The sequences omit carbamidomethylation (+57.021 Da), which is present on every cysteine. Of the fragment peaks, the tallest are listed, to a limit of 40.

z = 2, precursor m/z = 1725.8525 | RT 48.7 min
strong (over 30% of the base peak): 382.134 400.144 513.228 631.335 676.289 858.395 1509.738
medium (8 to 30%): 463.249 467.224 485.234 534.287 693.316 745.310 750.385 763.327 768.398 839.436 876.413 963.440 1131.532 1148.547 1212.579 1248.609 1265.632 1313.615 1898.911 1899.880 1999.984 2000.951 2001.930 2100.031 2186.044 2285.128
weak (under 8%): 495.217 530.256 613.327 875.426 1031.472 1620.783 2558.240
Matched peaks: nothing assigned
Hits: not identified
Neutral mass: 3449.690 Da

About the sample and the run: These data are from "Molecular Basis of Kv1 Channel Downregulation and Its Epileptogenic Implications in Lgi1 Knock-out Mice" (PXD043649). This sample is of Mus musculus origin. Conditions of this sample: extract: anti-Kv1.2 immunoprecipitate (CHAPS-solubilised). Proteolysis was carried out with trypsin. For these measurements the instrument was Q Exactive.